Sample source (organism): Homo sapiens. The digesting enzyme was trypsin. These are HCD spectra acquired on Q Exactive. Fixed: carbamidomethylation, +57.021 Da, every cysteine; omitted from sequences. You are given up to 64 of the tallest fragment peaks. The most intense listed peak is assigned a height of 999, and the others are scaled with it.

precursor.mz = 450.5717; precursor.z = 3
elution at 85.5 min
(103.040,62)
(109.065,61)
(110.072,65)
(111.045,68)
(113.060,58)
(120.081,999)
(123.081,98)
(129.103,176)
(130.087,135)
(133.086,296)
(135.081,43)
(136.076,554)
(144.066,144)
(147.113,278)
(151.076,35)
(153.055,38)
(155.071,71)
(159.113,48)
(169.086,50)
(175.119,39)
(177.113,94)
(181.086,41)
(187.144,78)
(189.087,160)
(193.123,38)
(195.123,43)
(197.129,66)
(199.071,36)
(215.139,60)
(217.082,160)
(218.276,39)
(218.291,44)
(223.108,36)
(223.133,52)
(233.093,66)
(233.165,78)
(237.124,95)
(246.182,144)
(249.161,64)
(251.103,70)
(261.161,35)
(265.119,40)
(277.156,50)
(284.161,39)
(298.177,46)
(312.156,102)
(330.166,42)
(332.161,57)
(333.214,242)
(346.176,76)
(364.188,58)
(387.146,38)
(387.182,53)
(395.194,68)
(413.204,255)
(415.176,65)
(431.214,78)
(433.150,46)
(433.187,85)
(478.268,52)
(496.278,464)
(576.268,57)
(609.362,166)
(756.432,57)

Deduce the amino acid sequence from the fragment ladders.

With a charge of 3+, the precursor at m/z 450.5717 amounts to 1348.693 Da as a neutral molecule.

y ladder as read from the C-terminus, with water plus a proton (19.018) as the base:
y1 147.113: +128.095 = K
y2 246.182: +99.069 = V
y3 333.214: +87.032 = S
y4 496.278: +163.064 = Y
y5 609.362: +113.084 = L/I
y6 756.432: +147.070 = F
Subtracting the last y ion from MH+: 593.27 = an open gap

The b ions, taken from the N-terminus, build up from a proton (1.007):
b2 217.082: +216.075 = perhaps D + T, or E + S (order unknown)
b3 330.166: +113.084 = L/I
b4 431.214: +101.048 = T

The complement of y 756.432 lies 163.06 from b 431.214: Y

From these steps alone: [gap 216.075]LTYFLYSVK. L stands for leucine or isoleucine, which have the same mass.

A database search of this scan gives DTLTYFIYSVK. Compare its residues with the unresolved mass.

216.075 = DT (calculated 216.075)
Peptide mass: 1348.691 Da (calculated).

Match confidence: 0.99
Peak identities: 120.081 imm. F, 129.103 y1-H2O, 130.087 y1-NH3, 136.076 imm. Y, 147.113 y1, 187.144 int(TL-CO), 189.087 a2, 197.129 int(TL-H2O), 199.071 b2-H2O, 215.139 int(TL), 217.082 b2, 223.108 int(YS-CO), 233.093 int(YS-H2O), 233.165 int(FI-CO), 237.124 int(TY-CO), 246.182 y2, 249.161 int(IY-CO), 251.103 int(YS), 261.161 int(FI), 265.119 int(TY), 277.156 int(IY), 312.156 b3-H2O, 330.166 b3, 333.214 y3, 346.176 int(IYS-H2O), 364.188 int(IYS), 413.204 b4-H2O, 431.214 b4, 478.268 y4-H2O, 496.278 y4, 576.268 b5-H2O, 609.362 y5, 756.432 y6